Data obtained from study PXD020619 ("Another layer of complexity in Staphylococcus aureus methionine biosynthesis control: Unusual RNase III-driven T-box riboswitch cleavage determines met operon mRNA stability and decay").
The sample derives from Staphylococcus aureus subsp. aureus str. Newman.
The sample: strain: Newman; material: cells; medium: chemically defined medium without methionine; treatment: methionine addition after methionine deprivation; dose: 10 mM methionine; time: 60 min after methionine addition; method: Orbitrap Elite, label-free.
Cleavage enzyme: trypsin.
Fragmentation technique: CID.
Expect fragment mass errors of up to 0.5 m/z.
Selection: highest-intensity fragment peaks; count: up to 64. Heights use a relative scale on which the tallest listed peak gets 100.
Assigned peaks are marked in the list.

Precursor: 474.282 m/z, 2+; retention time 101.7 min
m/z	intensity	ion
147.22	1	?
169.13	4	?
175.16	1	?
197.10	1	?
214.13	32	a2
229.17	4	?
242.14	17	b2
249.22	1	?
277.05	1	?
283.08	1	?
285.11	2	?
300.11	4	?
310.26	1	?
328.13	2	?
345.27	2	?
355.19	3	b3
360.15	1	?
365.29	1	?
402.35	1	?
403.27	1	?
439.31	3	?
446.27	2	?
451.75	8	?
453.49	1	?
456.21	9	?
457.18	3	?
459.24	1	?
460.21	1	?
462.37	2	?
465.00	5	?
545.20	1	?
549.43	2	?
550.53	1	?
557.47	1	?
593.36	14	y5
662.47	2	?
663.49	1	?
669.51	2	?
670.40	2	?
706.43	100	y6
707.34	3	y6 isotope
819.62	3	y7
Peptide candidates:
- [+57.0215]-AIIDIFAK, 0.75
Measured neutral mass: 946.549 Da